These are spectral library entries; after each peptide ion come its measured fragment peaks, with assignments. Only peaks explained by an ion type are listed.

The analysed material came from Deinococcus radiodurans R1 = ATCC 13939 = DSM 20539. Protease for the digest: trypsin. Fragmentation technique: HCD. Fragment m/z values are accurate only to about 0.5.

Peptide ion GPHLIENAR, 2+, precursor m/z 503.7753
602.42 , 100.00 (y5)
715.52 , 60.69 (y6)
110.12 , 42.60 (imm. H)
274.21 , 26.25 (b3-H2O)
292.20 , 23.24 (b3)
852.50 , 16.70 (y7)
427.00 , 15.20 (y7 2+)
489.25 , 10.50 (y4)
229.14 , 10.10 (y2-NH3)
360.29 , 8.44 (y3)
127.03 , 8.12 (a2)
Reliability: 0.98

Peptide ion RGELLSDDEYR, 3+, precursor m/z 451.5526
456.31 , 100.00 (b4)
784.44 , 57.76 (y6)
343.30 , 55.57 (b3)
338.27 , 36.16 (y2)
582.33 , 35.13 (y4)
428.36 , 33.15 (a4)
569.41 , 28.08 (b5)
697.40 , 28.08 (y5)
467.26 , 21.04 (y3)
175.16 , 20.90 (y1)
157.11 , 16.02 (y1-H2O)
457.31 , 13.92 (b4 13C)
321.27 , 10.07 (y2-NH3)
315.30 , 9.05 (a3)
583.37 , 8.76 (y4 13C)
449.27 , 8.54 (y7 2+ or y3-H2O)
785.46 , 7.40 (y6 13C)
656.49 , 6.70 (b6)
136.12 , 6.39 (imm. Y)
Reliability: 0.99

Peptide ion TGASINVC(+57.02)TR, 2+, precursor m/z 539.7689
649.40 , 100.00 (y5)
159.15 , 78.42 (b2)
849.62 , 77.78 (y7)
762.54 , 48.90 (y6)
436.29 , 44.48 (y3)
299.33 , 33.01 (b4-H2O)
230.19 , 24.27 (b3)
920.63 , 23.54 (y8)
412.28 , 21.63 (b5-H2O)
650.42 , 20.30 (y5 13C)
535.38 , 19.59 (y4)
175.17 , 19.13 (y1)
317.13 , 16.37 (b4)
850.51 , 14.59 (y7 13C)
977.66 , 13.54 (y9)
131.10 , 12.00 (a2)
921.54 , 10.74 (y8 13C)
258.15 , 10.73 (y2-H2O)
402.32 , 8.91 (a5)
763.57 , 8.57 (y6 13C)
141.11 , 8.03 (b2-H2O)
413.13 , 7.92 (b5-H2O 13C)
276.35 , 7.70 (y2)
Reliability: 0.99

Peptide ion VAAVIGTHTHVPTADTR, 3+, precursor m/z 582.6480
276.20 , 100.00 (y2)
660.45 , 75.20 (y6)
242.24 , 67.53 (b3)
896.63 , 57.27 (y8)
171.26 , 50.80 (b2)
143.10 , 43.80 (a2)
703.59 , 30.88 (y13 2+)
823.97 , 26.37 (y16 2+)
661.48 , 20.99 (y6 13C)
997.70 , 18.00 (y9)
759.73 , 14.82 (y7)
987.79 , 14.77 (b10)
646.83 , 13.12 (y12 2+)
391.20 , 12.86 (y3)
Reliability: 0.99